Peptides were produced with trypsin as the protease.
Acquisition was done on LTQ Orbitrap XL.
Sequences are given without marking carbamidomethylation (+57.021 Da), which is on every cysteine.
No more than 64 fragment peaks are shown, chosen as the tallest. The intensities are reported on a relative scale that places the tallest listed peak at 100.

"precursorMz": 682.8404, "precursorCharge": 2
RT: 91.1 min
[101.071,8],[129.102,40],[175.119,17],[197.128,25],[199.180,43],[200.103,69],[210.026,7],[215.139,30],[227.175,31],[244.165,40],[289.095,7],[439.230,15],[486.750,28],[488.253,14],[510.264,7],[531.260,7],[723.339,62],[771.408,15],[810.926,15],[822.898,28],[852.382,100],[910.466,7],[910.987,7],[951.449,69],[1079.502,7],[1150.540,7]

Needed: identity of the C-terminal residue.
Arginine, symbol R.

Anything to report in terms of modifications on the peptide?
No, none to report.

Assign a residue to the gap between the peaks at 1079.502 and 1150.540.
Delta = 71.038; match: alanine (A) (residue mass 71.037).

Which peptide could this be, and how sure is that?
LTAQVEGTDFQR - very high, 99%

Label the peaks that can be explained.
852.38 y7+ | 951.45 y8+ | 200.10 AQ internal | 723.34 y6+ | 215.14 b2+ | 197.13 b2-H2O+ | 175.12 y1+ | 101.07 Imm-Q | 1079.50 y9+ | 1150.54 y10+ | 531.26 y9-H2O++